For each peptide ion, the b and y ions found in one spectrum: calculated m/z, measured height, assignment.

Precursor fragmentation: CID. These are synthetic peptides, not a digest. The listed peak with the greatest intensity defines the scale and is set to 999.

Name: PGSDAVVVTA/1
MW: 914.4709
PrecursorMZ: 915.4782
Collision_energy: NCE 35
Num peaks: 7
357.140 170 b4
428.178 60 b5
527.246 270 b6
559.345 10 y6
626.314 669 b7
725.383 999 b8
826.430 430 b9

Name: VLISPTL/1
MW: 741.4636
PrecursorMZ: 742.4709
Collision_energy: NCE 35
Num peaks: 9
233.150 50 y2
326.244 30 b3
330.202 999 y3
413.276 170 b4
417.234 599 y4
510.329 60 b5
530.318 180 y5
611.376 280 b6
643.403 30 y6

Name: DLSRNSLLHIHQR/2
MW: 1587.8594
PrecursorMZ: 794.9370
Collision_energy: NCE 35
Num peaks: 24
303.178 10 y2
440.236 40 y3
472.251 20 b4
518.780 10 b9^2
553.320 40 y4
575.322 10 b10^2
586.294 30 b5
637.365 10 y10^2
643.852 20 b11^2
673.326 20 b6
680.881 40 y11^2
690.379 70 y5
707.881 60 b12^2
737.423 999 y12^2
786.410 400 b7
803.464 30 y6
899.495 50 b8
916.548 20 y7
1003.580 40 y8
1036.553 50 b9
1117.623 60 y9
1149.637 70 b10
1286.696 30 b11
1414.755 50 b12

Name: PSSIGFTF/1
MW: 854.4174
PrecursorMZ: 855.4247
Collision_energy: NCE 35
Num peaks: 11
267.134 44 y2
272.124 29 b3
385.208 176 b4
414.202 88 y3
442.230 103 b5
471.224 162 y4
584.308 206 y5
589.298 999 b6
671.340 279 y6
690.346 793 b7
758.372 59 y7

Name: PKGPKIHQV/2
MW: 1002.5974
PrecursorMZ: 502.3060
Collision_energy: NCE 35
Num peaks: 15
190.618 20 b4^2
226.155 270 b2
246.145 100 y2
283.176 40 b3
379.737 60 b7^2
383.204 100 y3
389.732 30 y7^2
443.767 999 b8^2
453.780 210 y8^2
496.288 40 y4
508.324 20 b5
621.408 70 b6
721.436 80 y6
758.467 320 b7
778.457 569 y7

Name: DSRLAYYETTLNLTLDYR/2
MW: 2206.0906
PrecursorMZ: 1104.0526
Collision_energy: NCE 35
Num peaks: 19
338.182 130 y2
706.352 10 b6
780.425 10 y6
869.415 10 b7
894.468 20 y7
998.458 50 b8
1003.023 30 y16^2
1007.552 20 y8
1016.997 10 b17^2
1046.539 999 y17^2
1209.647 60 y10
1313.637 10 b11
1338.690 20 y11
1501.753 30 y12
1540.764 20 b13
1664.817 20 y13
1754.896 90 b15
1848.938 10 y15
1869.923 380 b16

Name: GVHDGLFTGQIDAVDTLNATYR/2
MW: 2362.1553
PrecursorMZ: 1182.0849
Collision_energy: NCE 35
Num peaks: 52
409.183 145 b4
439.230 73 y3
466.204 54 b5
510.267 109 y4
579.289 309 b6
619.804 18 y11^2
620.801 18 b12^2
624.310 291 y5
656.320 109 b13^2
676.346 36 y12^2
705.854 18 b14^2
726.357 400 b7
737.394 182 y6
740.376 36 y13^2
768.886 36 y14^2
813.892 36 b16^2
819.410 54 y15^2
827.405 327 b8
838.442 999 y7
870.434 73 b17^2
884.426 145 b9
892.944 73 y16^2
927.455 54 b18^2
949.486 127 y17^2
953.469 963 y8
962.974 36 b19^2
977.997 54 y18^2
1012.485 436 b10
1013.497 182 b20^2
1035.510 73 y19^2
1052.537 436 y9
1095.029 272 b21^2
1104.040 836 y20^2
1123.574 963 y10
1125.569 636 b11
1153.574 73 y21^2
1238.601 690 y11
1240.596 636 b12
1311.633 200 b13
1351.685 418 y12
1410.701 472 b14
1479.744 164 y13
1525.728 345 b15
1536.765 708 y14
1626.776 254 b16
1637.813 618 y15
1739.860 200 b17
1784.881 472 y16
1853.903 91 b18
1897.965 18 y17
1924.940 254 b19
1954.987 272 y18

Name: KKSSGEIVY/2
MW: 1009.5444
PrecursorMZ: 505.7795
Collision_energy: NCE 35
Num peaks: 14
182.081 210 y1
257.197 20 b2
281.150 150 y2
344.229 30 b3
365.708 110 b7^2
394.234 10 y3
415.243 999 b8^2
431.261 20 b4
488.283 60 b5
617.325 110 b6
730.409 350 b7
754.362 20 y7
829.478 440 b8
882.457 30 y8

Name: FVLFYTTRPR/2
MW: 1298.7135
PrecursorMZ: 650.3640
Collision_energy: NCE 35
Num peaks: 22
247.144 490 b2
272.172 300 y2
315.688 130 y5^2
360.228 310 b3
397.219 110 y6^2
428.273 60 y3
470.754 370 y7^2
507.297 90 b4
527.296 999 y8^2
529.320 180 y4
563.308 20 b9^2
576.830 260 y9^2
630.368 410 y5
670.360 40 b5
771.408 30 b6
793.432 609 y6
872.455 10 b7
940.500 420 y7
1028.556 450 b8
1053.584 300 y8
1125.609 90 b9
1152.652 10 y9

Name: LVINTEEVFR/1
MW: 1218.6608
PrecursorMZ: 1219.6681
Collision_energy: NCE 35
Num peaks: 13
421.256 519 y3
440.287 100 b4
541.334 40 b5
550.298 999 y4
670.377 70 b6
679.341 190 y5
780.389 270 y6
799.420 170 b7
894.432 220 y7
898.488 110 b8
1007.516 190 y8
1045.556 50 b9
1106.584 90 y9

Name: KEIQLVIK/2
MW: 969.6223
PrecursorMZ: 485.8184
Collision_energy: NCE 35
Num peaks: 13
147.113 80 y1
258.145 30 b2
260.197 130 y2
356.224 20 b6^2
359.265 60 y3
371.229 40 b3
472.349 70 y4
600.408 120 y5
612.372 50 b5
711.440 220 b6
713.492 579 y6
824.524 330 b7
842.535 999 y7

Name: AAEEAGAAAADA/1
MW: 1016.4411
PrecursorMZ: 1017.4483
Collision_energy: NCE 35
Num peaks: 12
472.204 20 b5
489.230 10 y6
529.225 20 b6
546.252 40 y7
600.262 190 b7
617.289 40 y8
671.299 480 b8
742.337 749 b9
746.332 20 y9
813.374 999 b10
875.374 30 y10
928.401 709 b11

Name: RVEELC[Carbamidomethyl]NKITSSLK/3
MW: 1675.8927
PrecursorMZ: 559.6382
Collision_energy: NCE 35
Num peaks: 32
256.177 30 b2
260.197 40 y2
314.177 30 b5^2
324.700 20 y6^2
347.229 50 y3
385.219 170 b3
388.747 120 y7^2
394.192 40 b6^2
434.261 100 y4
445.769 120 y8^2
514.262 629 b4
515.261 200 b8^2
525.784 120 y9^2
535.309 769 y5
571.803 270 b9^2
582.326 300 y10^2
622.327 70 b10^2
627.346 629 b5
646.848 80 y11^2
648.393 999 y6
665.843 30 b11^2
709.359 130 b12^2
711.369 40 y12^2
760.903 80 y13^2
765.901 170 b13^2
776.488 170 y7
787.377 430 b6
890.531 170 y8
901.420 290 b7
1029.515 120 b8
1050.561 30 y9
1142.599 20 b9

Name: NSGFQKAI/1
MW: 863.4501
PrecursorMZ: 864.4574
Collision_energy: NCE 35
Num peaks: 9
331.234 80 y3
406.172 90 b4
459.293 70 y4
534.231 320 b5
606.361 50 y5
662.326 290 b6
663.382 100 y6
733.363 999 b7
750.414 40 y7